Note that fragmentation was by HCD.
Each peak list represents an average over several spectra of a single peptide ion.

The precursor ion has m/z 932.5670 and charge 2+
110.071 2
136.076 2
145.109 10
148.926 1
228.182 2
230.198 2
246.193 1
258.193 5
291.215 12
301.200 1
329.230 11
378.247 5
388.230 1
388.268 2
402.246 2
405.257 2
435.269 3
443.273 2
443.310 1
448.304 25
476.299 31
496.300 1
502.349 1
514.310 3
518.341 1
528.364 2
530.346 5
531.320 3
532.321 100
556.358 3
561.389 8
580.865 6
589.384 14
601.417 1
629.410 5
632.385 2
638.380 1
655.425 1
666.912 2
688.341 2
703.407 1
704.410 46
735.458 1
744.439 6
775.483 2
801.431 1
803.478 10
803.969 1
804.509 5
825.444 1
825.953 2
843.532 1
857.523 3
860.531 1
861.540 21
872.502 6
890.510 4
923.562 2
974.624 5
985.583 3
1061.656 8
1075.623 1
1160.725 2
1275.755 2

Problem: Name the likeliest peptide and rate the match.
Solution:
#1 [+144.1021]-LAFIDVSIGK[+144.1021]PGSK[+144.1021]: 99%

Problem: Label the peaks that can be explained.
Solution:
532.32	y_4
704.41	b_5
476.30	b_3
448.30	a_3
861.54	y_6
589.38	b_4
291.22	y_1
329.23	b_2
803.48	b_6
145.11	tag ion
1061.66	y_8
561.39	a_4
580.87	y_9++
872.50	b_7-H2O
974.62	y_7
378.25	y_2
530.35	int(SIGK[+144.1021])
258.19	b_1
890.51	b_7
435.27	y_3
514.31	y_4-H2O
985.58	b_8-H2O
666.91	b_10++
775.48	a_6
1160.73	y_9
230.20	a_1
923.56	precursor-H2O++
1275.76	y_10
638.38	y_10++
443.31	int(IGK[+144.1021])
843.53	y_6-H2O
803.97	y_13++

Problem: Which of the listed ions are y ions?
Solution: y1, y2, y3, y4, y6, y7, y8, y9, y10 and y13.

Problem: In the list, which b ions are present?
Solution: b1, b2, b3, b4, b5, b6, b7 and b10.